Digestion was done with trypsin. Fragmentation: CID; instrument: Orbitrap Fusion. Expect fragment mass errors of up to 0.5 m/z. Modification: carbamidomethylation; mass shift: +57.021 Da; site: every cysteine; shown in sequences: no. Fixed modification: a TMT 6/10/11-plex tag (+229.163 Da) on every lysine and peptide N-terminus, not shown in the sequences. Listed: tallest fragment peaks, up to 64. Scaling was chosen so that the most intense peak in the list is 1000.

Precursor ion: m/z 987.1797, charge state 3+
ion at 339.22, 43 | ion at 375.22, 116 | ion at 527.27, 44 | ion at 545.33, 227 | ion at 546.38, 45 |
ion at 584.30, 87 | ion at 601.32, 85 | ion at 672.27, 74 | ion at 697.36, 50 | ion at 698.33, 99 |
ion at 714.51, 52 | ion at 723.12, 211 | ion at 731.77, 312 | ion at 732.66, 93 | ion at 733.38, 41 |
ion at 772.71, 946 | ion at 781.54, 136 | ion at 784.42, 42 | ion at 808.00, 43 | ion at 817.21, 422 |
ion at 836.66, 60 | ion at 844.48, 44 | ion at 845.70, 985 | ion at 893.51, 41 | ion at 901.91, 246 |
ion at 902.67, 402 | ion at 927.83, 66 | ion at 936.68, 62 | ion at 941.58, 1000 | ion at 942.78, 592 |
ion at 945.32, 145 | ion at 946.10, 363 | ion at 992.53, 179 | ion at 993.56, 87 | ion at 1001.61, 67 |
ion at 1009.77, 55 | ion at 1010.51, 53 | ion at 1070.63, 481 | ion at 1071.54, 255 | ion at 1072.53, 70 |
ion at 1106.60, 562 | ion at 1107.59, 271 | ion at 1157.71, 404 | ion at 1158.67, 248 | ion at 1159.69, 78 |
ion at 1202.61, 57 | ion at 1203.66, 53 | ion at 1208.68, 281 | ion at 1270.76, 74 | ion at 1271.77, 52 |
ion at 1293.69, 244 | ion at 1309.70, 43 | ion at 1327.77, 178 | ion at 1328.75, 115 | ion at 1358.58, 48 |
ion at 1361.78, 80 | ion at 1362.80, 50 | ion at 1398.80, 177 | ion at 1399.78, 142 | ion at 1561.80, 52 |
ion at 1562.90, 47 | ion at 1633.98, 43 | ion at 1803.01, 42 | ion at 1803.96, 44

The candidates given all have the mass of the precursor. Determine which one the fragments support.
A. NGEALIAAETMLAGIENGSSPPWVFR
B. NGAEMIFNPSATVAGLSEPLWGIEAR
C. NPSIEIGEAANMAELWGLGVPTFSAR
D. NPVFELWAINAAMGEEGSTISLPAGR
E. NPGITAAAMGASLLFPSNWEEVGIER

B, NGAEMIFNPSATVAGLSEPLWGIEAR.

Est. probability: 99%
What each peak is: 375.22 (y(3)) | 545.33 (y(5)) | 844.48 (y(7)) | 941.58 (y(8)) | 1070.63 (y(9)) | 1157.71 (y(10)) | 1270.76 (y(11)) | 1327.77 (y(12)) | 1398.80 (y(13)) | 927.83 (y(18)^2) | 601.32 (b(4)) | 992.53 (b(7)) | 1106.60 (b(8)) | 1361.78 (b(11)) | 1561.80 (b(13)) | 781.54 (b(13)^2) | 817.21 (b(14)^2) | 845.70 (b(15)^2) | 1803.01 (b(16)) | 901.91 (b(16)^2) | 945.32 (b(17)^2) | 527.27 (y(5)-18) | 1309.70 (y(12)-18) | 584.30 (b(4)-17) | 772.71 (b(13)-18^2) | 808.00 (b(14)-18^2) | 836.66 (b(15)-18^2) | 936.68 (b(17)-18^2) | 546.38 (y(5) iso1) | 993.56 (b(7) iso1) | 1071.54 (y(9) iso1) | 1107.59 (b(8) iso1) | 1158.67 (y(10) iso1) | 1271.77 (y(11) iso1) | 1328.75 (y(12) iso1) | 1362.80 (b(11) iso1) | 1399.78 (y(13) iso1) | 1562.90 (b(13) iso1) | 1803.96 (b(16) iso1)